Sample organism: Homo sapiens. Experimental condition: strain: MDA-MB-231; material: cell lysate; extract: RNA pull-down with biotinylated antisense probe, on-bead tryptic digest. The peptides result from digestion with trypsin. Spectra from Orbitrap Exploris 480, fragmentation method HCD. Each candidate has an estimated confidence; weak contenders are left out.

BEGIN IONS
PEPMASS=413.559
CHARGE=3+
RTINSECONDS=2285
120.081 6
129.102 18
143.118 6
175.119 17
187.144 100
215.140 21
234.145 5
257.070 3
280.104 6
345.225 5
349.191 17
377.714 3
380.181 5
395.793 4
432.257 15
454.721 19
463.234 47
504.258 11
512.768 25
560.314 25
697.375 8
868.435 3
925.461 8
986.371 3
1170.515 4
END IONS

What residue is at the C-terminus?
Residue: arginine (R).

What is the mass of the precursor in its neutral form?
Multiplying (m/z − 1.00728) by 3 gives a neutral mass of 1237.655 Da.

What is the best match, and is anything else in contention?
TLVGGNHQSGIR (very strong)

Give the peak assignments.
187.144,a2
463.234,y9^2
560.314,y5
512.768,y10^2
215.140,b2
454.721,y9-17^2
349.191,y6^2
175.119,y1
432.257,y4
504.258,y10-17^2
925.461,y9
697.375,y6
345.225,y3
868.435,y8

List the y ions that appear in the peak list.
y1, y3, y4, y5, y6, y8, y9 and y10.

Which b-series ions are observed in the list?
b2.

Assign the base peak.
The peak at m/z 187.144 comes from a2, that is, the first 2 residues (TL), charge 1+, minus CO.